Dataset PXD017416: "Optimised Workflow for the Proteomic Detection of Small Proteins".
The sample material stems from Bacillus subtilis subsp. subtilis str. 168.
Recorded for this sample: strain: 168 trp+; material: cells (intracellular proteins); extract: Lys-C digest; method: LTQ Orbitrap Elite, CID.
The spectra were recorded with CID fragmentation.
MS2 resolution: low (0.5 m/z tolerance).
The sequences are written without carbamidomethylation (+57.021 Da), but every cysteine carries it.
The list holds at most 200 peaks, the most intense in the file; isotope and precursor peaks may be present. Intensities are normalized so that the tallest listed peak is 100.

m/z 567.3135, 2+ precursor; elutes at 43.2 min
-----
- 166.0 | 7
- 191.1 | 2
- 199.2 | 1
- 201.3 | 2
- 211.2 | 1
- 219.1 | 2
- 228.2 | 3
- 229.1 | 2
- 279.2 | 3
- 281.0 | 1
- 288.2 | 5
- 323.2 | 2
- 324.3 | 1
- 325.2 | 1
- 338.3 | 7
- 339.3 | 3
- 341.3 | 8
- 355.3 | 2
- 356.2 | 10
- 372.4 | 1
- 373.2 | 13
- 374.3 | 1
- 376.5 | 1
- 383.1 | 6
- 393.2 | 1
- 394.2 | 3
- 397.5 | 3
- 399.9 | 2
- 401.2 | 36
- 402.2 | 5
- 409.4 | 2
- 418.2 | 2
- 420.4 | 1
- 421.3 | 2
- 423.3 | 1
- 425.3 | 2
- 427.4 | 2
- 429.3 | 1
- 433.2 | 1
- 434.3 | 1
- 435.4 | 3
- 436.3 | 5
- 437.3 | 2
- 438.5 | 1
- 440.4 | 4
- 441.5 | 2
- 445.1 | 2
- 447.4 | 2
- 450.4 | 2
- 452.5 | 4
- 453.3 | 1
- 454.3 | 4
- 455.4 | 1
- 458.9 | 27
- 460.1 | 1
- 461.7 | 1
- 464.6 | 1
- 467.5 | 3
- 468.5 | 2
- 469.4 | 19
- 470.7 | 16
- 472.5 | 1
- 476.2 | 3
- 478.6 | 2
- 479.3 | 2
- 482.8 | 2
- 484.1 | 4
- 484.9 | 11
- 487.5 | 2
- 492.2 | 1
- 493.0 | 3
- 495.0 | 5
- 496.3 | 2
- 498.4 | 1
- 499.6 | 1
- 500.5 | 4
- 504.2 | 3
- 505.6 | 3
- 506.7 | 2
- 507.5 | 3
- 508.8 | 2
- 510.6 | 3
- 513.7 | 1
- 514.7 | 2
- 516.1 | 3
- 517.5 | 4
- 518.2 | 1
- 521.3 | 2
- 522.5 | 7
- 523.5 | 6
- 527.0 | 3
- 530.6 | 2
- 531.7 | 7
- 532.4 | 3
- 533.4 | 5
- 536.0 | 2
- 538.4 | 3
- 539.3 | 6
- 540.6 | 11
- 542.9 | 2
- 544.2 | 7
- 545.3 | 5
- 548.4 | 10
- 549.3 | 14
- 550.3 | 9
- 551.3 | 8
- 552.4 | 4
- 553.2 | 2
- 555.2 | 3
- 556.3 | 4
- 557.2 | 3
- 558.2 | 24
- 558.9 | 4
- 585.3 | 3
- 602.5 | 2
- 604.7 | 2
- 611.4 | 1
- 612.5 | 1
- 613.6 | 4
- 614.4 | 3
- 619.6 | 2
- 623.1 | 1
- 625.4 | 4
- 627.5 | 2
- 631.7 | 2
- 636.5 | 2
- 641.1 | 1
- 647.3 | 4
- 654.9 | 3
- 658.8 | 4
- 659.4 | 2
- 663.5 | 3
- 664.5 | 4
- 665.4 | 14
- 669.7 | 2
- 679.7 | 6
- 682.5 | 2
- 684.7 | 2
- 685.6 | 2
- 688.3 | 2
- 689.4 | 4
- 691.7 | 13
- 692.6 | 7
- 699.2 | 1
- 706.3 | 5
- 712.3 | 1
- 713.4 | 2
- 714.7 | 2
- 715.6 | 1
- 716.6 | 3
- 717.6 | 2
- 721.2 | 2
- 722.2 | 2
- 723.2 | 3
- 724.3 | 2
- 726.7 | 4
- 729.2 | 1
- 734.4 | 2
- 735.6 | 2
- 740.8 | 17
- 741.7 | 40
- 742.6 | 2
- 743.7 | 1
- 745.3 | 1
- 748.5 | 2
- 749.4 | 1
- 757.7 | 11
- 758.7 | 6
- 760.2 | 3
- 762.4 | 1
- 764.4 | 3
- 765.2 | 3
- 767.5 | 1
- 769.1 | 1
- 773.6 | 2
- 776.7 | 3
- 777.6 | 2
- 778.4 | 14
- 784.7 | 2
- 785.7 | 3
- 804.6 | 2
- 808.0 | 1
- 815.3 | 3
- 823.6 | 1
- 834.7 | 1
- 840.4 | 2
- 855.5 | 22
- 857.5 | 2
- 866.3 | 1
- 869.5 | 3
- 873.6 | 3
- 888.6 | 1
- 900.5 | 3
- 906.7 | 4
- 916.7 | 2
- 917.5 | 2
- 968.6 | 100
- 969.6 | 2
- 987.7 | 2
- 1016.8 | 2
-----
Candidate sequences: {"KVQLVGDDLF": "99%"}
Mods: none
Chemical formula: C52H84N12O16
Calculated monoisotopic mass: 1132.6128 Da
Error: -0.3 ppm
Bond coverage: 7 of 9
Protein match: Enolase (eno, P37869)
Measured neutral mass: 1132.612 Da
Peptide ends: one end was not made by the enzyme
Order taken from the database: K1-V2, V5-G6
Assignments: b9 = 968.6, parent-H2O 2+ = 558.2, b8 = 855.5, b4 = 469.4, y7 = 778.4, y6 = 665.4, b9 2+ = 484.9, y5-H2O = 548.4, b3 = 356.2, b3-H2O = 338.3, y6-H2O = 647.3, b6 = 625.4, b4-NH3 = 452.5, y2 = 279.2, b2 = 228.2, y3 = 394.2, b9 isotope = 969.6, b4-NH3 isotope = 453.3